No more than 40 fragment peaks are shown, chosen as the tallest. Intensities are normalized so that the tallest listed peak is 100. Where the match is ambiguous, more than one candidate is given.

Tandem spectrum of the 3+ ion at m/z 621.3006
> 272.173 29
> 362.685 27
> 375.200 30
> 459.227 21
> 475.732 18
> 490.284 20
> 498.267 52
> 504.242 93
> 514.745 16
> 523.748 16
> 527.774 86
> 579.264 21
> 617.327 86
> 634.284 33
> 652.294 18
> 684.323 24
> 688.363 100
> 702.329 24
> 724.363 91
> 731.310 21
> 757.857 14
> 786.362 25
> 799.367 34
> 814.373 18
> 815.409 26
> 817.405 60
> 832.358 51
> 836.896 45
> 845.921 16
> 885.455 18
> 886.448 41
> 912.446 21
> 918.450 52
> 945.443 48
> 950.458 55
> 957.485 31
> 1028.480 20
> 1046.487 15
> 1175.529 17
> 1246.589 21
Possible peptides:
  EPEPQAFIPEPEPEPR - 90%
Elemental formula: C84H124N20O28
Precursor mass error: -5.1 ppm
Matched intensity: 26%
Cleavages seen: 6 of 15
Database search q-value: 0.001
Species: Myxococcus xanthus
Explained peaks:
272.173	y2
362.685	y6(2+)
475.732	y8(2+)
498.267	y4
634.284	b6-H2O
652.294	b6
724.363	y6
799.367	b7
912.446	b8
950.458	y8

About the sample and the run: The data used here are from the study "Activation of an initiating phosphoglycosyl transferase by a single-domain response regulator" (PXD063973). Origin (species): Myxococcus xanthus DK 1622. Sample details: strain: DK1622 background; material: cells. The protease here was trypsin. How were the spectra acquired? On Orbitrap Exploris 480, using HCD.